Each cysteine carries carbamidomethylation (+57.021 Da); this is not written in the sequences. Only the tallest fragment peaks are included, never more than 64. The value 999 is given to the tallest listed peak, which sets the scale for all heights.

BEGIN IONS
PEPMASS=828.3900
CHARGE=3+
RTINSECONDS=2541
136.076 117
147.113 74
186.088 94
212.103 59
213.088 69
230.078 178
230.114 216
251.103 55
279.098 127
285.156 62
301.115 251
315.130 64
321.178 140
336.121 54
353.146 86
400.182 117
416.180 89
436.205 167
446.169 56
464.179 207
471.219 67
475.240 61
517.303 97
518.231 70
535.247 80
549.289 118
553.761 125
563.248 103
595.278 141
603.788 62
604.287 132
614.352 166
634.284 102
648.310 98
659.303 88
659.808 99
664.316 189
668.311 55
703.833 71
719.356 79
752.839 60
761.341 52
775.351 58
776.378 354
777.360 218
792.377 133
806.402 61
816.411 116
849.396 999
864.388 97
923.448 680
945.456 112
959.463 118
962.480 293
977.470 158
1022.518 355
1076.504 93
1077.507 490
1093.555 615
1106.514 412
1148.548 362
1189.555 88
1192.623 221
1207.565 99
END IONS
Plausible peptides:
#1 NDAPHLESLETQADLGQDLDSSK (confidence 0.99)
Modified residues: none | Error: +0.9 ppm | Protein match: Proteoglycan 3 (PRG3, Q9Y2Y8) | Position in protein: 22-44 | Neutral mass: 2482.148 Da | Stretches of unproven order: N1-D2, P4-L6
Peak annotations:
147.113 → y_1+
321.178 → y_3+
436.205 → y_4+
549.289 → y_5+
664.316 → y_6+
792.377 → y_7+
849.396 → y_8+
962.480 → y_9+
1077.507 → y_10+
1148.548 → y_11+
230.078 → b_2+
301.115 → b_3+
648.310 → b_6+
777.360 → b_7+
864.388 → b_8+
977.470 → b_9+
1106.514 → b_10+
553.761 → b_10++
1207.565 → b_11+
604.287 → b_11++
668.311 → b_12++
703.833 → b_13++
761.341 → b_14++
775.351 → y_7-NH3+
945.456 → y_9-NH3+
959.463 → b_9-H2O+
1189.555 → b_11-H2O+
595.278 → b_11-H2O++
659.303 → b_12-H2O++
752.839 → b_14-NH3++
186.088 → int(GQ)
212.103 → int(TQ-H2O)
230.114 → int(TQ)
315.130 → int(QAD)
416.180 → int(TQAD)
659.808 → b_12-H2O++ isotope

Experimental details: Taxonomy: Homo sapiens. The fragments were produced by HCD.